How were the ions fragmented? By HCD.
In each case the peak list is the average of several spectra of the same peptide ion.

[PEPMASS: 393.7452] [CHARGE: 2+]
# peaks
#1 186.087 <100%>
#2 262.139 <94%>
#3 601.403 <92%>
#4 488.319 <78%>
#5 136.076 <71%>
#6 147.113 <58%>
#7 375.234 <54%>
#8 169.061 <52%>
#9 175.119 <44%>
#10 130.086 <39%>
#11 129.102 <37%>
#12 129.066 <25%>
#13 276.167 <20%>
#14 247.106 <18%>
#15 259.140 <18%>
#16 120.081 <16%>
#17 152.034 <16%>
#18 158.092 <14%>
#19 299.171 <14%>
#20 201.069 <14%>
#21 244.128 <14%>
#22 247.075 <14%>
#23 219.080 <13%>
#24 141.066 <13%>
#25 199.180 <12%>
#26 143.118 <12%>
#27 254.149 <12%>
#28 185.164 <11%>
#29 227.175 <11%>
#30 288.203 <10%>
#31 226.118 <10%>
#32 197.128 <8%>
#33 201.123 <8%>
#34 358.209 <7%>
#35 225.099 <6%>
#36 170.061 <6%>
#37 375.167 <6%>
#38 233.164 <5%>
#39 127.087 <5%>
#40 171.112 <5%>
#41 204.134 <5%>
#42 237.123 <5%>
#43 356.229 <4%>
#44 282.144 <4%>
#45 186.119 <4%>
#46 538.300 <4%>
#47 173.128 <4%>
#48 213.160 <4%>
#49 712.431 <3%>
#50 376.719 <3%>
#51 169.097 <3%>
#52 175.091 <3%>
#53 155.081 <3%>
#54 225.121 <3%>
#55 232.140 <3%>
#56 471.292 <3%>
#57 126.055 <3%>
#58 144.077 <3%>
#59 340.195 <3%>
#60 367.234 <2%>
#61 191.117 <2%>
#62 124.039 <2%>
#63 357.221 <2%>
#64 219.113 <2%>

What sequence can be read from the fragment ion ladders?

Precursor (2+) at m/z 393.7452: neutral mass 785.476 Da.

With water plus a proton (19.018) as the starting point, the y ladder from the C-terminus reads:
y1 175.119: +156.101 = R
y2 276.167: +101.048 = T
y3 375.234: +99.067 = V
y4 488.319: +113.085 = L/I
y5 601.403: +113.084 = L/I
Between the last y ion and the whole peptide (MH+): 185.08 = a mass that would fit A + N, or G + Q

Reading from the N-terminal end, the b series starts at a proton (1.007):
b2 186.087: +185.080 = a mass that would fit A + N, or G + Q
b3 299.171: +113.084 = L/I

That gives <gap 185.080>LLVTR; these steps do not settle the rest. I and L are not distinguished.

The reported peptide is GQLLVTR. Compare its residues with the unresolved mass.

185.080 Da is GQ, whose residues add up to 185.080.
The peptide's calculated mass is 785.476 Da.

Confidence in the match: confident, 99%
Ions assigned: {"186.09": "b2", "601.40": "y5", "488.32": "y4", "375.23": "y3", "169.06": "b2-17", "175.12": "y1", "276.17": "y2", "259.14": "y2-17", "158.09": "a2", "299.17": "b3", "199.18": "internal LL-28", "185.16": "internal LV-28", "227.18": "internal LL", "201.12": "internal VT", "358.21": "y3-17", "170.06": "b2-17 iso1", "356.23": "y6-18^2+", "282.14": "b3-17", "173.13": "internal VT-28", "213.16": "internal LV", "712.43": "y6-17", "471.29": "y4-17", "357.22": "y3-18"}